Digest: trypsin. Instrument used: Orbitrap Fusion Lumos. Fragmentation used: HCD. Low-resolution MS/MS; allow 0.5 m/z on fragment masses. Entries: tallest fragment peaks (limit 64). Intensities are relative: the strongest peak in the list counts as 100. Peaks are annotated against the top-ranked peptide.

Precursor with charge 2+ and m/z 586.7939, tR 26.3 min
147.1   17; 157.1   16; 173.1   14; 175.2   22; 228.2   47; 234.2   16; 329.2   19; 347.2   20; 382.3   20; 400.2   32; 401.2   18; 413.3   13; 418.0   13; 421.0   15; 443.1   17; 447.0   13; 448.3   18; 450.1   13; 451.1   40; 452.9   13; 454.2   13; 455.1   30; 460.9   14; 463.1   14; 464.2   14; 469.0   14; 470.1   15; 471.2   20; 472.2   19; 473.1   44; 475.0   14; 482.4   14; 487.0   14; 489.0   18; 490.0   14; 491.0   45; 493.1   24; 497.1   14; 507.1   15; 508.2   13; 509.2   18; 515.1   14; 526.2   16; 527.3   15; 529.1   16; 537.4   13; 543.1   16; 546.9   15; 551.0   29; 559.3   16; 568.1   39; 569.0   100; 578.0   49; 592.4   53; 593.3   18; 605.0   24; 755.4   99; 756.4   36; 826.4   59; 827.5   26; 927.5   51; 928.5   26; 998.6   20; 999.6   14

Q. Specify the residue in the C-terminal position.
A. K = lysine.

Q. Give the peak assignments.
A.
| m/z | ion |
|---|---|
| 234.2 | y2 +SK |
| 448.3 | y4 +TI |
| 592.4 | y6 +GS |
| 755.4 | y7 +Y |
| 826.4 | y8 +A |
| 927.5 | y9 +T |
| 464.2 | y9++ |
| 998.6 | y10 +A |
| 175.2 | b2 +SS |
| 157.1 | b2-H2O |
| 228.2 | b3-H2O |
| 329.2 | b4-H2O |
| 400.2 | b5-H2O |
| 147.1 | y1 or a2 |
| 347.2 | b4 or y3 |
| 578.0 | precursor-H2O++ |
| 593.3 | y6 13C |
| 756.4 | y7 13C |
| 827.5 | y8 13C |
| 928.5 | y9 13C |
| 999.6 | y10 13C |

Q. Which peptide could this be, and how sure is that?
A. SSATAYGSTISK
Estimated probability: 99%

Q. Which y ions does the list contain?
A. y2, y4, y6, y7, y8, y9 and y10.

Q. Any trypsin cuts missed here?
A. It has none.

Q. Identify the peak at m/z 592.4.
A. The signal at m/z 592.4 corresponds to y6, namely the last 6 residues (GSTISK), charge 1+.